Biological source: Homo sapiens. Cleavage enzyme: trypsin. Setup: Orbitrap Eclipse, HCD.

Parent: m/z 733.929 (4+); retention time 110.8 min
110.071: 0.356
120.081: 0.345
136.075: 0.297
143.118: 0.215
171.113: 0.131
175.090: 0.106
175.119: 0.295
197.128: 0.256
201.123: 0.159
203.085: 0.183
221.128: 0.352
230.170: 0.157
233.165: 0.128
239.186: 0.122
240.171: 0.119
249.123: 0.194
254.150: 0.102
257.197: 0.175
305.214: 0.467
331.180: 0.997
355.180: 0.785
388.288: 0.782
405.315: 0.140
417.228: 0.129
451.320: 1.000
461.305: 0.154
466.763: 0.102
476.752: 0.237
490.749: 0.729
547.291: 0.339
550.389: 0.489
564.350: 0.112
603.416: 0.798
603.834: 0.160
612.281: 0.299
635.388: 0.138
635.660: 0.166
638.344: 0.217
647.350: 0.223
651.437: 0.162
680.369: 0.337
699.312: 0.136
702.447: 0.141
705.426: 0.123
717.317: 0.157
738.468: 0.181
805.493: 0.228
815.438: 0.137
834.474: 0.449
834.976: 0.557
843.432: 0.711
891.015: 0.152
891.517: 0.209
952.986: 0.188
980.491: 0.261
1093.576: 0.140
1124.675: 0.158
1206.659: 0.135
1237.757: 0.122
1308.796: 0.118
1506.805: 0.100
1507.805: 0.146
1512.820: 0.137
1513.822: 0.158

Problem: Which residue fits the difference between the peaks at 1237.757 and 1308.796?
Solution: With a residue mass of 71.037, alanine (A) matches the gap of 71.039.

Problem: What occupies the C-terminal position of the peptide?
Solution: Arginine (R)

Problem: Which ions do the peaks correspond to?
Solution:
  175.119 y1
  1124.675 y6
  1237.757 y7
  1308.796 y8
  705.426 y9 2+
  834.474 y12 2+
  891.015 y13 2+
  171.113 b2
  603.416 b3
  805.493 b5
  143.118 a2
  120.081 F immonium
  305.214 intact tag
  834.976 y12 2+ isotope
  891.517 y13 2+ isotope

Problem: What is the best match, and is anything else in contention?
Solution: GLK[TMTpro]MAVTFIGNSTAIQELFK[TMTpro]R
Match probability: 99%
Runners-up: n/a

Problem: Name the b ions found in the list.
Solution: b2, b3 and b5.

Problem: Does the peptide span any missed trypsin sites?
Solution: Missed sites: 2, after K3 and K20.

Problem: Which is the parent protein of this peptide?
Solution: Tubulin beta chain (TUBB, P07437), residues 360 to 380.

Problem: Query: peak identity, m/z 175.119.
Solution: Assignment for m/z 175.119: y1, i.e. the last residue (R), charge 1+.